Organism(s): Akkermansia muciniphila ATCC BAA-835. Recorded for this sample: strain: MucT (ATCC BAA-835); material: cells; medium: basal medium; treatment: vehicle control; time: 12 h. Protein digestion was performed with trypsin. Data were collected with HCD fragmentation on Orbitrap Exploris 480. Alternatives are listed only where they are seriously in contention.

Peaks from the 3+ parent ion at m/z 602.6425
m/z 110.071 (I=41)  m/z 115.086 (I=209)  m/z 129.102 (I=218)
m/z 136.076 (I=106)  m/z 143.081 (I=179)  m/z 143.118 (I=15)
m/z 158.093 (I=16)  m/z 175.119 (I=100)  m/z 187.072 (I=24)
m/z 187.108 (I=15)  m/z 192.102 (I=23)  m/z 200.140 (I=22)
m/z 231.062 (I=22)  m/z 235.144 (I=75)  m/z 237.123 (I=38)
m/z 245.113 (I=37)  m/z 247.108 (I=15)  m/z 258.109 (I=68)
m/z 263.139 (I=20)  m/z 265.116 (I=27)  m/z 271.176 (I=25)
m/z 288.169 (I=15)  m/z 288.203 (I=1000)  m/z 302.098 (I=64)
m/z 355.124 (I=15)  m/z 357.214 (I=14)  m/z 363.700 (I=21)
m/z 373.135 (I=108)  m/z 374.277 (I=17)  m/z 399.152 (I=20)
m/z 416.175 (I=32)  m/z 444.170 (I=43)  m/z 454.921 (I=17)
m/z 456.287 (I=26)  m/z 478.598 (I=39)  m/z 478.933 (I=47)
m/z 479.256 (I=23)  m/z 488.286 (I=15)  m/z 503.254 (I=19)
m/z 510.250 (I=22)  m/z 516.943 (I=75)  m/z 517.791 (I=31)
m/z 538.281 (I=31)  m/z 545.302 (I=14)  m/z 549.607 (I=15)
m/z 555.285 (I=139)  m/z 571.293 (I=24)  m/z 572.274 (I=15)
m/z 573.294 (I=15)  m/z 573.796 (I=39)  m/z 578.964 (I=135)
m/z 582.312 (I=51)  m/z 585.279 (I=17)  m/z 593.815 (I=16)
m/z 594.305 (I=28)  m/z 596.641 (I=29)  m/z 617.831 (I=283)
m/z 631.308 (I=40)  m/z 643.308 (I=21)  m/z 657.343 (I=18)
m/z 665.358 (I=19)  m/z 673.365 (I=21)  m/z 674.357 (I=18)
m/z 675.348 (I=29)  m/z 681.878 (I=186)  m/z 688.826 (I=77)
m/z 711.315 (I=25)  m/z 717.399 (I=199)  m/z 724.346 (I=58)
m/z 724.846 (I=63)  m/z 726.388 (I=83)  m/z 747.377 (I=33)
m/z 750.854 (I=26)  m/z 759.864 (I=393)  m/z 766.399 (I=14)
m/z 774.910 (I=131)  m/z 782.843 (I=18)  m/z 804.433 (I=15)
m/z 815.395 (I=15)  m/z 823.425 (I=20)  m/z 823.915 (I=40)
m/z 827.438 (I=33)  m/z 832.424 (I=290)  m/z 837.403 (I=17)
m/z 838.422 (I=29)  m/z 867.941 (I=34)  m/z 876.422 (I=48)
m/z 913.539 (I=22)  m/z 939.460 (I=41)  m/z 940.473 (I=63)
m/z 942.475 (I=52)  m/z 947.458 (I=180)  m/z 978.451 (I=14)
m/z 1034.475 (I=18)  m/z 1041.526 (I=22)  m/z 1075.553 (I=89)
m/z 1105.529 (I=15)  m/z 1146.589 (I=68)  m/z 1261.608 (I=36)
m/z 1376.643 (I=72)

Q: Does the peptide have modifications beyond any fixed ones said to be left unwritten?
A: No modifications to list.

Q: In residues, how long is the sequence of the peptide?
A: Length: 16 residues.

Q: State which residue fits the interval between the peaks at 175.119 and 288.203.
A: The distance between the peaks is 113.084, which fits the residue mass of leucine or isoleucine (L/I), 113.084.

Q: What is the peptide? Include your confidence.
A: AADDAKAENVRVYDLR, firm

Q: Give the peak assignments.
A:
a2: 115.09
imm Y: 136.08
b2: 143.08
y1-NH3: 158.09
y1: 175.12
internal-AD: 187.07
internal-AK: 200.14
internal-DD: 231.06
internal-VY-CO: 235.14
b3: 258.11
internal-VY: 263.14
y2-NH3: 271.18
y2: 288.20
internal-ADD: 302.10
b4-H2O: 355.12
b4: 373.14
a5: 416.18
b5: 444.17
y13^3: 516.94
y8^2: 517.79
y14^3: 555.29
y9-NH3^2: 573.80
y15^3: 578.96
y9^2: 582.31
p-H2O^3: 596.64
y10^2: 617.83
b7: 643.31
y5: 665.36
y11-NH3^2: 673.37
y11^2: 681.88
y12^2: 717.40
b14-H2O^2: 750.85
b14^2: 759.86
y13-NH3^2: 766.40
y13^2: 774.91
y6-NH3: 804.43
y14-H2O^2: 823.43
y14-NH3^2: 823.92
y14^2: 832.42
y15^2: 867.94
y9-NH3: 1146.59